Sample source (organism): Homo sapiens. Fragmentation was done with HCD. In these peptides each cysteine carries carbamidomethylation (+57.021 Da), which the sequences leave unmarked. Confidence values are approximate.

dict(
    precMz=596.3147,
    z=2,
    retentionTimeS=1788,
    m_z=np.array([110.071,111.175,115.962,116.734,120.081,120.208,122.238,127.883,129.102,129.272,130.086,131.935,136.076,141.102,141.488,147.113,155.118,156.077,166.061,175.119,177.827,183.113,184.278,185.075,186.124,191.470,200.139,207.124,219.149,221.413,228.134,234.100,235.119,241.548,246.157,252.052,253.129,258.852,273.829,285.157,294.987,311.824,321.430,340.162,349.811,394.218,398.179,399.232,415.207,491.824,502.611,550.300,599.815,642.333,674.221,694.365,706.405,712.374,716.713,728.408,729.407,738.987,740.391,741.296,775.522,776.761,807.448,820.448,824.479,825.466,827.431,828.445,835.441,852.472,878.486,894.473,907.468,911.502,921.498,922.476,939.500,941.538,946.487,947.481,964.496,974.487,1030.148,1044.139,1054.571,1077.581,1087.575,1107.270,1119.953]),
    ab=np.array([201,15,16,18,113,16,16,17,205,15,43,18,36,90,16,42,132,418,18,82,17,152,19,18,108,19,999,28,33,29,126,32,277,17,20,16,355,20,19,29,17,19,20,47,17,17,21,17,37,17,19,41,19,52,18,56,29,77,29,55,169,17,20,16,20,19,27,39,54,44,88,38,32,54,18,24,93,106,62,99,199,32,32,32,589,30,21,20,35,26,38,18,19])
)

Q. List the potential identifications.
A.
1. NIGSNRPLSPH (very strong)

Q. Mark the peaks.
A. 156.077 -> y1, 253.129 -> y2, 340.162 -> y3, 550.300 -> y5, 706.405 -> y6, 820.448 -> y7, 907.468 -> y8, 964.496 -> y9, 1077.581 -> y10, 228.134 -> b2, 285.157 -> b3, 642.333 -> b6, 852.472 -> b8, 939.500 -> b9, 235.119 -> y2-H2O, 946.487 -> y9-H2O, 947.481 -> y9-NH3, 835.441 -> b8-NH3, 921.498 -> b9-H2O, 922.476 -> b9-NH3, 200.139 -> a2, 824.479 -> a8, 911.502 -> a9, 415.207 -> internal-GSNR, 110.071 -> imm(H)

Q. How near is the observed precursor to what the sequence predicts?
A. Calc. m/z 596.3151, error -0.6 ppm.

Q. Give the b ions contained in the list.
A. b2, b3, b6, b8 and b9.